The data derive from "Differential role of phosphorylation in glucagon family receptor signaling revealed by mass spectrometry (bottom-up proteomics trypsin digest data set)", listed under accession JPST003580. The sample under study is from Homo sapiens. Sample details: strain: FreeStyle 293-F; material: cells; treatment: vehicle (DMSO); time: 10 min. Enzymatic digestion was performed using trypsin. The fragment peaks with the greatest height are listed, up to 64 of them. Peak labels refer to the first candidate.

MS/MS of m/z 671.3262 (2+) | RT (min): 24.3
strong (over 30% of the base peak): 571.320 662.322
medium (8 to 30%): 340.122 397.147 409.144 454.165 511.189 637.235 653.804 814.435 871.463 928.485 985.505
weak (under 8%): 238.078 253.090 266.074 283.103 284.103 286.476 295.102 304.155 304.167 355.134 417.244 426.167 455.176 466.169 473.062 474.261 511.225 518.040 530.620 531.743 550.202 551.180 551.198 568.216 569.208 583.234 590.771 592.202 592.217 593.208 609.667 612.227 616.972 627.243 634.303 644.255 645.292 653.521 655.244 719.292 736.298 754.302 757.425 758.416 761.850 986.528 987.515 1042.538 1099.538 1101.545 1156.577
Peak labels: none made
Call: unidentified
Observed mass: 1340.638 Da